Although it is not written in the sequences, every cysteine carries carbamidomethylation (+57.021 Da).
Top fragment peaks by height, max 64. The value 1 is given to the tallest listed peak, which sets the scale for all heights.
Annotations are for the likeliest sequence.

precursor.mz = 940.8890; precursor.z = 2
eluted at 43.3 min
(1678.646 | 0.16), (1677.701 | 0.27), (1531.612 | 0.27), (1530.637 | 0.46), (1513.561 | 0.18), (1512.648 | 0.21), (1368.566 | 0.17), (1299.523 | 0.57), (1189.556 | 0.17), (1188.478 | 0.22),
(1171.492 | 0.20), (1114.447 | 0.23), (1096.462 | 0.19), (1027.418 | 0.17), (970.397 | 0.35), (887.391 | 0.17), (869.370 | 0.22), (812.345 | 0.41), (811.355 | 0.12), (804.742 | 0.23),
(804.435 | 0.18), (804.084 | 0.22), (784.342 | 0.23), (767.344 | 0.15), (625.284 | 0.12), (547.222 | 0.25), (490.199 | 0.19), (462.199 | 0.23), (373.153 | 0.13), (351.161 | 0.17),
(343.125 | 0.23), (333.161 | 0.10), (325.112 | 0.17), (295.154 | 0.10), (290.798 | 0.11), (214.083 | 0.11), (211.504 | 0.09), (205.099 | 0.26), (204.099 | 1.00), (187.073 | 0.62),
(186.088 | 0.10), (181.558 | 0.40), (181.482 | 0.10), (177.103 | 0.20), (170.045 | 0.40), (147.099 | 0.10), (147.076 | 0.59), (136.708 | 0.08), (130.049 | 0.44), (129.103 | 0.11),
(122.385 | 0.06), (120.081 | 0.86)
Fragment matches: 147.076 [y1 +Q] | 204.099 [y2 +G] | 351.161 [y3 +F] | 767.344 [y8] | 343.125 [b4] | 490.199 [b5 +F] | 547.222 [b6 +G] | 812.345 [b8 +QH] | 869.370 [b9 +G] | 970.397 [b10 +T] | 1027.418 [b11 +G] | 1114.447 [b12 +S] | 1171.492 [b13 +G] | 1299.523 [b14 +Q] | 1530.637 [b17 +SSG] | 1677.701 [b18 +F] | 130.049 [y1-NH3] | 186.088 [y2-H2O] | 187.073 [y2-NH3] | 325.112 [b4-H2O] | 1096.462 [b12-H2O] | 1368.566 [b15-H2O] | 1512.648 [b17-H2O] | 462.199 [a5] | 784.342 [a8] | 177.103 [int(GF-CO)] | 205.099 [int(GF)] | 120.081 [immonium F]
Proposed peptide: [-17.0265]-QSSGFGQHGTGSGQSSGFGQ
Est. probability: 0.99
Could also be: none close
Mods: cyclisation to pyroglutamate on the N-terminus
Precursor mass error: -4.6 ppm
Matched intensity: 70%
Backbone bonds with an ion: 13 of 19
Source protein: Filaggrin-2 (FLG2, Q5D862)
Position in protein: 1047-1066
Taxon: Homo sapiens
Measured neutral mass: 1879.763 Da

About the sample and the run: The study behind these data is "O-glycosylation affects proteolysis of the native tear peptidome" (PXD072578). Origin (species): Homo sapiens. Recorded for this sample: material: tear fluid; extract: endogenous peptides (10 kDa filtrate). Data were acquired on peptides that had not been treated with a protease. Mass spectrometer Orbitrap Eclipse, fragmentation HCD.